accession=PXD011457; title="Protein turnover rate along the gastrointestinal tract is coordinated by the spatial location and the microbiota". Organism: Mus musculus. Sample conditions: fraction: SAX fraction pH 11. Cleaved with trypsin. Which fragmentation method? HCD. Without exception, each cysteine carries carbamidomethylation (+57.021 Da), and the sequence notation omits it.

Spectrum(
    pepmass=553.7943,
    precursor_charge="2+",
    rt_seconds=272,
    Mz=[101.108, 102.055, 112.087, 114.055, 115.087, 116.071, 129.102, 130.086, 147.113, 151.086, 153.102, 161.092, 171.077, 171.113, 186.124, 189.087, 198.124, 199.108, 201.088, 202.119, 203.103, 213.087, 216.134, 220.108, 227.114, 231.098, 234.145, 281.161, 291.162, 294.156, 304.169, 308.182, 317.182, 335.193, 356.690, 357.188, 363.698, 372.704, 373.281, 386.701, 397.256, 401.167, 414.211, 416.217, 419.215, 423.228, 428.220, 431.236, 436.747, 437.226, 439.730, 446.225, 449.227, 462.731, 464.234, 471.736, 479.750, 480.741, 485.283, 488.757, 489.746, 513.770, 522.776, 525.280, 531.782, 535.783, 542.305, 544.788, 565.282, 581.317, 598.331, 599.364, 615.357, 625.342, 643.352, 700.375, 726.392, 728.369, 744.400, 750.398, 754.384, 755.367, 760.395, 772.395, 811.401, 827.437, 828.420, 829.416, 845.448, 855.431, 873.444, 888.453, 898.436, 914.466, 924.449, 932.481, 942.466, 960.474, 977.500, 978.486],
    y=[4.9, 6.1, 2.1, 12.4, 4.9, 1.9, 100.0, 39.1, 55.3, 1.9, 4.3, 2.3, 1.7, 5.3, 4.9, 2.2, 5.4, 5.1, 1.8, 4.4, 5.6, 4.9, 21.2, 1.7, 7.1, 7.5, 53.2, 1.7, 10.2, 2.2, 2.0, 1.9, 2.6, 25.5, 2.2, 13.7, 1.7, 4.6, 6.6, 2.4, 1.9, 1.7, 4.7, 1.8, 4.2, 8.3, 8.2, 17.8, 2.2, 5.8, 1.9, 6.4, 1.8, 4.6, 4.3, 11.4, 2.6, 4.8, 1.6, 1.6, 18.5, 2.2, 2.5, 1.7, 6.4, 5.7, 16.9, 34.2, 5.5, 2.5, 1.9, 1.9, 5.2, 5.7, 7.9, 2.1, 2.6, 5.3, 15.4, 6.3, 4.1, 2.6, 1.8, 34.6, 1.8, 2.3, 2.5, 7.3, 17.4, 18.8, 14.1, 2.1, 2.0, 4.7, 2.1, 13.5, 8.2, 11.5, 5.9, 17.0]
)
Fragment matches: 129.102 y1-H2O, 147.113 y1, 234.145 y2, 130.086 y1-NH3, 772.395 b7, 544.788 precursor-H2O++, 335.193 y3, 216.134 y2-H2O, 855.431 b8-H2O, 845.448 a8, 542.305 b5, 744.400 a7, 873.444 b8, 357.188 b3, 932.481 a9, 114.055 b1, 960.474 b9, 471.736 b9-H2O++, 942.466 b9-H2O, 428.220 b8-H2O++, 643.352 b6, 231.098 int(TE), 446.225 y4-H2O, 750.398 y7, 102.055 immonium E, 437.226 b8++, 625.342 b6-H2O, 203.103 int(TE-CO), 565.282 y5, 615.357 a6, 213.087 int(TE-H2O), 101.108 immonium K, 186.124 int(GK), 480.741 b9++, 414.211 b4, 464.234 y4, 754.384 b7-H2O, 755.367 b7-NH3, 317.182 y3-H2O, 386.701 b7++, 161.092 int(TS-CO), 189.087 int(TS), 112.087 immonium R-NH3, 201.088 b2, 416.217 int(GKTE), 525.280 b5-NH3, 171.077 int(TS-H2O), 488.757 y9-NH3++
Sequence: (+42.01)-ASRGKTETSK
Estimated probability: 99%
Also possible: none found
Modified residues: acetylation on the N-terminus
Molecular formula: C44H79N15O18
Calculated monoisotopic mass: 1105.5728 Da
Explained intensity: 74%
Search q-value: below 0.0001
From protein: Protein LZIC (Lzic, Q8K3C3)
Position in protein: 2-11
Organism: Mus musculus
Observed mass: 1105.574 Da
Order not shown by the fragments: none